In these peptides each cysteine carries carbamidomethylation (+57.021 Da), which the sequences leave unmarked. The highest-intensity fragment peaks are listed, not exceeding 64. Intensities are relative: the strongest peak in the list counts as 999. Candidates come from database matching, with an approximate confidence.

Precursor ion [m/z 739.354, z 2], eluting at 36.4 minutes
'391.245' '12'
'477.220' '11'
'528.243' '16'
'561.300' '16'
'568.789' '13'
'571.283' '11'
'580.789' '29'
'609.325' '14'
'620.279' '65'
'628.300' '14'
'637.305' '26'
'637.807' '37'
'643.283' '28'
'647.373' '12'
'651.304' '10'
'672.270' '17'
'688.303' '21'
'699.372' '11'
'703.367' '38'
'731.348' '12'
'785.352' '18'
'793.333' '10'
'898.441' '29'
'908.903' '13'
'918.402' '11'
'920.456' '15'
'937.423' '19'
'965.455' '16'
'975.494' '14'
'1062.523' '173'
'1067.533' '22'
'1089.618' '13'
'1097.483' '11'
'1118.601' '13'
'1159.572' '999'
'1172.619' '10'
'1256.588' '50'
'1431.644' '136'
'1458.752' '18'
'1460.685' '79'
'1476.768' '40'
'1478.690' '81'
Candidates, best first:
  GFNPPFDAAWIDK (confidence 99%)
Modified residues: none | Formula: C71H96N16O19 | Theoretical neutral mass: 1476.7038 Da | Share of listed intensity explained: 66% | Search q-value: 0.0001 | Protein match: Methyltransferase domain-containing protein (PDIGIT_LOCUS9008, A0A9W4UH79) | Location: 178-190 | Species: Periconia digitata | Observed mass: 1476.693 Da | Order not shown by the fragments: G1-F2, F6-D7, W10-K13
Annotation:
  528.243 internal-PPFDA
  561.300 y4
  571.283 y10-H2O²⁺
  628.300 y11-H2O²⁺
  637.305 y11²⁺
  637.807 y11²⁺ isotope
  643.283 b6-NH3
  688.303 internal-PFDAAW
  703.367 y6
  965.455 y8
  1062.523 y9
  1159.572 y10
  1256.588 y11-NH3

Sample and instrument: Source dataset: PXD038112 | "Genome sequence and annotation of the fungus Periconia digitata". The sample was sourced from Periconia digitata. Proteomic data were generated to support genome annotation of the fungus Periconia digitata, grown in several liquid media. Mycelium proteins were extracted sequentially with different buffers and analysed by LC-MS/MS. Recorded for this sample: strain: Y3 (CNCM I-4278); material: mycelium. Protein cleavage by trypsin. What were the spectra measured on? timsTOF Pro.